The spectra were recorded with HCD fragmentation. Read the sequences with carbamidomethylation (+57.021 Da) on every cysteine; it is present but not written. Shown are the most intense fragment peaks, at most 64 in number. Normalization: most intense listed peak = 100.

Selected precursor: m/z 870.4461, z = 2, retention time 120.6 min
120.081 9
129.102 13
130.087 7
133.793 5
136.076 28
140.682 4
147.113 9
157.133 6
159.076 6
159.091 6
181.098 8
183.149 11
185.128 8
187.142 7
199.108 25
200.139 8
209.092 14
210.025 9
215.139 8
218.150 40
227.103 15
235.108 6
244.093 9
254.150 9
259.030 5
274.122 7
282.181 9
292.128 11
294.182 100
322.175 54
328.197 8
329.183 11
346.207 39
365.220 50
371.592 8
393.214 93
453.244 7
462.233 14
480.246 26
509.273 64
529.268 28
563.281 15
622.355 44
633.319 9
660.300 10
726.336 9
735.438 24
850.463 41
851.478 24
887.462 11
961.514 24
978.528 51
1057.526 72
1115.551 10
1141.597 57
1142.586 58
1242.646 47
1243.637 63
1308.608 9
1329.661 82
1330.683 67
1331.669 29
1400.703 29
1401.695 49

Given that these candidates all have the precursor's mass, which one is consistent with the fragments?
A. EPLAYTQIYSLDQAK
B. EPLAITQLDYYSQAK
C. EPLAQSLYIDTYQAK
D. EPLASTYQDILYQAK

D

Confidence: confident
Fragment matches: 129.10 is y1-H2O+; 130.09 is y1-NH3+; 136.08 is imm(Y); 147.11 is y1+; 157.13 is int LA-CO; 159.08 is int AS; 185.13 is int LA; 199.11 is a2+; 200.14 is y2-H2O+; 209.09 is b2-H2O+; 218.15 is y2+; 227.10 is b2+; 244.09 is int QD; 282.18 is int PLA; 292.13 is int YQ; 322.18 is b3-H2O+; 328.20 is y3-H2O+; 329.18 is y3-NH3+; 346.21 is y3+; 393.21 is b4-H2O+; 480.25 is b5-H2O+; 509.27 is y4+; 622.36 is y5+; 735.44 is y6+; 850.46 is y7+; 961.51 is y8-NH3+; 978.53 is y8+; 1141.60 is y9+; 1242.65 is y10+; 1329.66 is y11+; 1400.70 is y12+; 1401.70 is y12+ isotope